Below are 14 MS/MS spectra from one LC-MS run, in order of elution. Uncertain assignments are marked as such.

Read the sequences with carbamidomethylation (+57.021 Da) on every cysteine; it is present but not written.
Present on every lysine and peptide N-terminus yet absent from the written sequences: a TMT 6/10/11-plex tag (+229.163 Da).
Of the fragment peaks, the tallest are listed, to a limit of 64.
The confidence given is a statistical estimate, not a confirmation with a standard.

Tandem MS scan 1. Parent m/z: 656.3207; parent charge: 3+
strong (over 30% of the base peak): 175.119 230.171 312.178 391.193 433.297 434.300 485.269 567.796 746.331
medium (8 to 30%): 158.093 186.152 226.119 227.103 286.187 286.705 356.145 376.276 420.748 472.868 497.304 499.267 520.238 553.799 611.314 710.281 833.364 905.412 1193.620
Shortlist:
1. QRPQEEHSPEESER	90%
Modified residues: only the fixed ones | Error: +3.0 ppm | Precursor neutral mass: 1965.940 Da
Interpreted peaks: y1 175.119, whole tag 230.171, b7++ 567.796, y6 746.331, y3 391.193, PE internal 227.103, b8++ 611.314, b6++ 499.267, b2-NH3 497.304, y4 520.238, y7 833.364, PEE internal 356.145, PQ internal 226.119, y1-NH3 158.093

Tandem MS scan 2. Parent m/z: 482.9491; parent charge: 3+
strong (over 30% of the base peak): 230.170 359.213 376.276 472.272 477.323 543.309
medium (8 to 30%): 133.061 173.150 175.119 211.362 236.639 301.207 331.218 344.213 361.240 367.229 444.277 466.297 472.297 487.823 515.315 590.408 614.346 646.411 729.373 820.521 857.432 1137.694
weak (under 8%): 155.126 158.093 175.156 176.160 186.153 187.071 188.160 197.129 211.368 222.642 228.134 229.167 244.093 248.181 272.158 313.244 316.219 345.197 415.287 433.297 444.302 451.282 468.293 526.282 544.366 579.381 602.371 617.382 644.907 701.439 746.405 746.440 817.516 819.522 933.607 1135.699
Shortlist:
1. NQAADQITK	99%
Modified residues: only the fixed ones | Error: +0.7 ppm | Precursor neutral mass: 1445.825 Da
Interpreted peaks: whole tag 230.170, y2 477.323, b2 472.272, y1 376.276, b3 543.309, b5 729.373, b1 344.213, b4 614.346, y3 590.408, b6 857.432, a2 444.277, a3 515.315, y4-NH3 701.439, AD internal 187.071, DQ internal 244.093, b3-NH3 526.282, a1 316.219

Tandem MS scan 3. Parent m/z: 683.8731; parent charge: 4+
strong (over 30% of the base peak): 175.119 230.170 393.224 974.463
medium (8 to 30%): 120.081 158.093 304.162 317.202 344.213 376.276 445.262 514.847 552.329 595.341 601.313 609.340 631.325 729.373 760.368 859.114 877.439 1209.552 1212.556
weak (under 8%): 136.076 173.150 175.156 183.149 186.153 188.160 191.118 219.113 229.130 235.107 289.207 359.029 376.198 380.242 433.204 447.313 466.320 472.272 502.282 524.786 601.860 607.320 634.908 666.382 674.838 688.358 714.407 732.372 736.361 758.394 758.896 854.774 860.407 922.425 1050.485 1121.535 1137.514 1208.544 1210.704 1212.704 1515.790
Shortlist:
1. NQEQMKPLEEKQEEER	90%
Modified residues: only the fixed ones | Error: +7.8 ppm | Precursor neutral mass: 2731.463 Da
Interpreted peaks: whole tag 230.170, y1 175.119, y2 304.162, b6++ 609.340, b4 729.373, y1-NH3 158.093, b3 601.313, b1 344.213, b2 472.272, y10++ 13C 758.896, y10++ 758.394, y10 1515.790, b5 860.407, b8++ 714.407, y3 433.204

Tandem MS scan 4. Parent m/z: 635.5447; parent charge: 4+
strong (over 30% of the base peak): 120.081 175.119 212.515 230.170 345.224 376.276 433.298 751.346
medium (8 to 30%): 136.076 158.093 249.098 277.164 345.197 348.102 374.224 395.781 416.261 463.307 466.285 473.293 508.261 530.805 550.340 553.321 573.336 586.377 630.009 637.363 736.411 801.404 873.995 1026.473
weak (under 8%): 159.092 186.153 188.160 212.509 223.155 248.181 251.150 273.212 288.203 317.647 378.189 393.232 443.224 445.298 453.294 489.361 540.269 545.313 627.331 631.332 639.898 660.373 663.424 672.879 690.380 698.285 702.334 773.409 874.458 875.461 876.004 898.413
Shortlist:
1. DYQDFQHLDNDNDHHQLR	99%
Modified residues: only the fixed ones | Error: +0.9 ppm | Precursor neutral mass: 2538.150 Da
Interpreted peaks: whole tag 230.170, y1 175.119, b4 751.346, immonium F 120.081, y4 553.321, immonium Y 136.076, b1 345.197, y1-NH3 158.093, y3 416.261, b2 508.261, b6 1026.473, y4++ 277.164, y2 288.203, y5 690.380, b5 898.413

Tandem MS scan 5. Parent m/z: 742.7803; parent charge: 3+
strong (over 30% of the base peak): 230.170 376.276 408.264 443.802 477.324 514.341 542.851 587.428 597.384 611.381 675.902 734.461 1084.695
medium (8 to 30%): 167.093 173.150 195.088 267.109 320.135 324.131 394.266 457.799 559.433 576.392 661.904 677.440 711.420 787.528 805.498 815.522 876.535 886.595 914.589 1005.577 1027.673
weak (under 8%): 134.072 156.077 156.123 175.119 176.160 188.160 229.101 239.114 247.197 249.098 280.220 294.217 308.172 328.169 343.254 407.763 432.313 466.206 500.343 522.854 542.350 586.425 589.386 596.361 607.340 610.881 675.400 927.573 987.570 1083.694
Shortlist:
1. KPMVLGHEAAGTVTK	99%
Modified residues: only the fixed ones | Error: +0.7 ppm | Precursor neutral mass: 2225.319 Da
Interpreted peaks: whole tag 230.170, b1 587.428, y2 477.324, b6++ 542.851, b8++ 675.902, y5 734.461, y1 376.276, b7++ 611.381, b6 1084.695, b5++ 514.341, b3++ 408.264, b4 914.589, y7 876.535, b4++ 457.799, y3 576.392, y6 805.498, b5 1027.673, GH internal 195.088, y8 1005.577, y4 677.440, b3 815.522, a4 886.595, GH-CO internal 167.093, b9++ 711.420, HE internal 267.109, a1 559.433, a3 787.528, GHE internal 324.131, PM internal 229.101, b1++ 294.217, HE-H2O internal 249.098, PMV internal 328.169, LGH internal 308.172, HE-CO internal 239.114, y8-H2O 987.570

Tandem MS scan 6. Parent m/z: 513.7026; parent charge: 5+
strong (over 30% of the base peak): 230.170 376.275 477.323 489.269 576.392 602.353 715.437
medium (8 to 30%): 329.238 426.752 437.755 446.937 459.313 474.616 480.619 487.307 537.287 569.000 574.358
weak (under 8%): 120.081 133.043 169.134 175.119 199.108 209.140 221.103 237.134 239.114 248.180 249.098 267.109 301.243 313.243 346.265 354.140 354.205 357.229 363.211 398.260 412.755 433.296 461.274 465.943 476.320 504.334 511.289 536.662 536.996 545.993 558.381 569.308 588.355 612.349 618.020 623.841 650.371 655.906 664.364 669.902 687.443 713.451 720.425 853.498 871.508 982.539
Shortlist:
1. VCLLHEKTPVSEHVTK	99%
Modified residues: only the fixed ones | Error: +0.1 ppm | Precursor neutral mass: 2563.477 Da
Interpreted peaks: y2 477.323, whole tag 230.170, b2 489.269, b3 602.353, y1 376.275, y3 576.392, b4 715.437, a3 574.358, b1 329.238, b8+++ 480.619, EK internal 487.307, b7+++ 446.937, b5++ 426.752, y2-H2O 459.313, a2 461.274, HE internal 267.109, HV internal 237.134, a1 301.243, b10+++ 545.993, HV-CO internal 209.140, EKT internal 588.355, b7++ 669.902, HE-H2O internal 249.098, y4++ 357.229, a4 687.443, b8++ 720.425, immonium C(cam) 133.043, SEH internal 354.140, TP internal 199.108, y4 713.451, y3-H2O 558.381, HE-CO internal 239.114, b12+++ 618.020

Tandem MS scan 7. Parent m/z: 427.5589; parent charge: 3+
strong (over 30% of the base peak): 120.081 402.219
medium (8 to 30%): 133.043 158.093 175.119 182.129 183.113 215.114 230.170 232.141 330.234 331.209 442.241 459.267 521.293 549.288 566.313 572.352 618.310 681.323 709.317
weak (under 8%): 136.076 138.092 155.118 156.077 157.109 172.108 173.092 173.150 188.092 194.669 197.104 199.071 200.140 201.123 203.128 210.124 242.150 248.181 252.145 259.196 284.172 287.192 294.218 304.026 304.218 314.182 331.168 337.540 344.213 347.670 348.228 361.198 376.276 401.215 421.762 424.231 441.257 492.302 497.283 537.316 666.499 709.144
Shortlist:
1. GDFCIQVGR	99%
Modified residues: only the fixed ones | Error: +0.2 ppm | Precursor neutral mass: 1279.655 Da
Interpreted peaks: b2 402.219, immonium F 120.081, y1 175.119, whole tag 230.170, b3 549.288, a4 681.323, y4 459.267, y3 331.209, y1-NH3 158.093, immonium C(cam) 133.043, y4-NH3 442.241, b4 709.317, y2 232.141, a3 521.293, y2-NH3 215.114, y5 572.352, y4-H2O 441.257, b1 287.192, IQ internal 242.150, y3-NH3 314.182, y1-H2O 157.109, a1 259.196

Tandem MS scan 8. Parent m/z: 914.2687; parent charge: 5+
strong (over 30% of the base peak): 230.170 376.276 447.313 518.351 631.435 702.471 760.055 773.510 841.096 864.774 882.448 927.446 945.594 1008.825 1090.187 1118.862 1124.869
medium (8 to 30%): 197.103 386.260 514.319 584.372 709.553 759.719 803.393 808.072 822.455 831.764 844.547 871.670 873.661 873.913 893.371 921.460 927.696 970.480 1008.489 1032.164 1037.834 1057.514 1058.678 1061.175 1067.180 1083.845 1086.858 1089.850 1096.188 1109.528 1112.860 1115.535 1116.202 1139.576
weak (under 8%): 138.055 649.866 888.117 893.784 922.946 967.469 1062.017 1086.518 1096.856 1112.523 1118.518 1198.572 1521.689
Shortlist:
1. GVQCEEEEEEKKDSGVASTEDSSSSHITAAALAAK	99%
Modified residues: only the fixed ones | Error: +0.4 ppm | Precursor neutral mass: 4566.307 Da
Interpreted peaks: whole tag 230.170, y2 447.313, y3 518.351, y8 945.594, y1 376.276, y5 702.471, y4 631.435, b21+++ 1008.825, b17+++ 864.774, b13+++ 760.055, b16+++ 841.096, y6 773.510, b25+++ 1124.869, y7 844.547, b3 514.319, b15+++ 808.072, b13++ 1139.576, b22+++ 1037.834, b5 803.393, b20+++ 970.480, y9 1058.678, b2 386.260, b18+++ 893.784

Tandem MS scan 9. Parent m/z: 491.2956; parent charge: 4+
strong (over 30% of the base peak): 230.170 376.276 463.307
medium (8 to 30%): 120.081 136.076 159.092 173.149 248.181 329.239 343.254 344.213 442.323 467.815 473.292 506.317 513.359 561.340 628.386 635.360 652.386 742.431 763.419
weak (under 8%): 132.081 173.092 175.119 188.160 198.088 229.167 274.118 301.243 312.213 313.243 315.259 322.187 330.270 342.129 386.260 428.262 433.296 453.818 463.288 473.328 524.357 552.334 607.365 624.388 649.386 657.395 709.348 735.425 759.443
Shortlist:
1. VIADNVKDWSK	99%
Modified residues: only the fixed ones | Error: -1.1 ppm | Precursor neutral mass: 1961.153 Da
Interpreted peaks: whole tag 230.170, y1 376.276, y2 463.307, immonium W 159.092, b2 442.323, b4 628.386, b1 329.239, b5 742.431, b3 513.359, y5++ 561.340, b8++ 657.395, a1 301.243, y3 649.386, y5-H2O++ 552.334

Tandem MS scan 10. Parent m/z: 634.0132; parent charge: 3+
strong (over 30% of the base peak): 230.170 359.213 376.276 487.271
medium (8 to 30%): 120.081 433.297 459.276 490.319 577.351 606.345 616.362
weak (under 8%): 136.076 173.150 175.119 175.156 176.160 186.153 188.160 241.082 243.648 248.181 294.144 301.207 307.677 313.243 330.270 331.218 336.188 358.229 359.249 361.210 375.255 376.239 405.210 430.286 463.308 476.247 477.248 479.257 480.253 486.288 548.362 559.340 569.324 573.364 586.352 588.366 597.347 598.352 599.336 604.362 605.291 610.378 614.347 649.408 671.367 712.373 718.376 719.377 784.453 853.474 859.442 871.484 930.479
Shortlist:
1. AGQQGLSVAFDLATHR	90%
Modified residues: only the fixed ones | Error: +0.6 ppm | Precursor neutral mass: 1899.018 Da
Interpreted peaks: whole tag 230.170, immonium F 120.081, b3 486.288, b5 671.367, y5 597.347, y1 175.119, b2 358.229, b4 614.347, a4 586.352, b7-H2O 853.474, y6 712.373, y7 859.442, b6 784.453, b1 301.207, y8 930.479, b7 871.484

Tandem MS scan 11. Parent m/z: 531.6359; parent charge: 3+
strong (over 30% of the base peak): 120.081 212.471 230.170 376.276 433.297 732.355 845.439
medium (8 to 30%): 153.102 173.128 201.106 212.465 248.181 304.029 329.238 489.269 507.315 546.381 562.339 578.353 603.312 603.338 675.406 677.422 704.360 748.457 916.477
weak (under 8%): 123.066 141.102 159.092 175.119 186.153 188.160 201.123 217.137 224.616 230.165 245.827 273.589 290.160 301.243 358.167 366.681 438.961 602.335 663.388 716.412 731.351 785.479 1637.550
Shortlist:
1. VCNELAMLGK	99%
Modified residues: only the fixed ones | Error: +1.7 ppm | Precursor neutral mass: 1591.886 Da
Interpreted peaks: y2 433.297, whole tag 230.170, b4 732.355, y1 376.276, b5 845.439, b3 603.312, b6 916.477, y3 546.381, b1 329.238, b2 489.269, a4 704.360, y5 748.457, y4 677.422, a1 301.243

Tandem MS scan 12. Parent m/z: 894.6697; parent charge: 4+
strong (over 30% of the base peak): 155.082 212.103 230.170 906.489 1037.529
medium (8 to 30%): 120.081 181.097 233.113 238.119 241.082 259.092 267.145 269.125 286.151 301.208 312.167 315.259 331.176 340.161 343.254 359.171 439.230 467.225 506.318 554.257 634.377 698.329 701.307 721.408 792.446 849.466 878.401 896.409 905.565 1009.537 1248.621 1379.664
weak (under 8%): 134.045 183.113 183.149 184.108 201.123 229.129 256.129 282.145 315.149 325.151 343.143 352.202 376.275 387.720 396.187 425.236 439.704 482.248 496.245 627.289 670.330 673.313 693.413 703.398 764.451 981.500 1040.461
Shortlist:
1. LYQSAGGMPGGMPGGFPGGGAPPSGGASSGPTIEEVD	90%
Modified residues: only the fixed ones | Error: -1.4 ppm | Precursor neutral mass: 3574.650 Da
Interpreted peaks: b7 906.489, PGG internal 212.103, b8 1037.529, whole tag 230.170, b3 634.377, PGGGA internal 340.161, b6 849.466, b4 721.408, a8 1009.537, b1 343.254, b2 506.318, b5 792.446, PGGG internal 269.125, PPSGGA internal 467.225, b11 1248.621, y2 233.113, PGGF internal 359.171, a1 315.259, immonium F 120.081, b12 1379.664, GPT-H2O internal 238.119, y1 134.045, b4-H2O 703.398, GGMP internal 343.143, PPS internal 282.145, a4 693.413, a5 764.451, GPT internal 256.129, PPSGG internal 396.187

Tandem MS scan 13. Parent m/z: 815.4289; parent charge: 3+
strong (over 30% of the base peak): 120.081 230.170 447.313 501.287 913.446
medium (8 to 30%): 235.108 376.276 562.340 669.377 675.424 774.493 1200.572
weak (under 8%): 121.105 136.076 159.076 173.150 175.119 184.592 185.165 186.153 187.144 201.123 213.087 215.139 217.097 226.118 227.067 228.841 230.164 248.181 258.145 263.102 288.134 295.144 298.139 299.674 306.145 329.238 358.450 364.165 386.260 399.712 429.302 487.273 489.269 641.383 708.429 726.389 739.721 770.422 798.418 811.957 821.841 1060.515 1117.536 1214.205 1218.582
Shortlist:
1. VGDPAEDFGTFFSAVIDAK	99%
Modified residues: only the fixed ones | Error: -1.2 ppm | Precursor neutral mass: 2443.265 Da
Interpreted peaks: immonium F 120.081, b3 501.287, whole tag 230.170, b7 913.446, y2 447.313, y4 675.424, y3 562.340, y1 376.276, b5 669.377, b10-H2O 1200.572, y5 774.493, FS internal 235.108, FGT-H2O internal 288.134, b6 798.418, GT internal 159.076, b8 1060.515, b10 1218.582, y2-H2O 429.302, b2 386.260, FGT internal 306.145, b9 1117.536, b1 329.238, a6 770.422, FF internal 295.144, a5 641.383, SAV internal 258.145, PAE internal 298.139, DF internal 263.102, DP internal 213.087, FS-H2O internal 217.097

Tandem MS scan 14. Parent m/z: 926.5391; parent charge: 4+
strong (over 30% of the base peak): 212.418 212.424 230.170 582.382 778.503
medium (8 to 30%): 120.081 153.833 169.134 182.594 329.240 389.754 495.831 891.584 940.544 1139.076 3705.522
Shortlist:
1. VGPVPVLVMSLLFIAAVFMLHIWGKYTRS	60%
2. anything else	40%
Precursor neutral mass: 3702.127 Da
Interpreted peaks: b4 582.382, whole tag 230.170, b6 778.503, immonium F 120.081, b7 891.584, y6 940.544, b1 329.240

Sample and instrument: The biological source of the sample is Mus musculus. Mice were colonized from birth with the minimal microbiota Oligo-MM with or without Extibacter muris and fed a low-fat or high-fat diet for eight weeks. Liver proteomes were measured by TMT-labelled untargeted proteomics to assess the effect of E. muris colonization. Protein digestion was performed with trypsin. Tandem mass spectra were obtained on Q Exactive HF.